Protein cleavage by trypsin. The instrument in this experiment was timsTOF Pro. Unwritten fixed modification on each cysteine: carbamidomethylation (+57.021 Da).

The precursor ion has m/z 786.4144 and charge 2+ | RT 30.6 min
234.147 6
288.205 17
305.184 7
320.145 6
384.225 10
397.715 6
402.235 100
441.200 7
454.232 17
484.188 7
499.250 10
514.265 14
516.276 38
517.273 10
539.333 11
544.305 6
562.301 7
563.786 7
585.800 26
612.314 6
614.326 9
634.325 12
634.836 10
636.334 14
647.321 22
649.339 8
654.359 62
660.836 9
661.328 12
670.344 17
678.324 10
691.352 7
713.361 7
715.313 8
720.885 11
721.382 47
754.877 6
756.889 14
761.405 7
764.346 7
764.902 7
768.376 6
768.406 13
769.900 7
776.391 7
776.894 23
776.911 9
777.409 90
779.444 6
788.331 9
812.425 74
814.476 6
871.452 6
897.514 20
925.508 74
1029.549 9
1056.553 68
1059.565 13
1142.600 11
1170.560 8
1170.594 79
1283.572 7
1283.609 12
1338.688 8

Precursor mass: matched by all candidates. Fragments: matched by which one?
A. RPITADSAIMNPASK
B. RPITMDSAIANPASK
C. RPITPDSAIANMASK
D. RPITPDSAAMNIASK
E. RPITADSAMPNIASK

The answer is A. Ion matches (b and y): 15 for A, 10 for B, 5 for C, 5 for D and 8 for E.

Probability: 99%
Fragment assignments: 234.147 y2, 305.184 y3, 402.235 y4, 516.276 y5, 647.321 y6, 539.333 b5, 654.359 b6, 812.425 b8, 925.508 b9, 1056.553 b10, 1170.594 b11, 585.800 b11(2+), 634.325 b12(2+), 1338.688 b13, 713.361 b14(2+), 384.225 y4-18, 499.250 y5-17, 397.715 b8-18(2+), 660.836 b13-18(2+), 661.328 b13-17(2+), 897.514 a9, 1142.600 a11, 777.409 p-18(2+)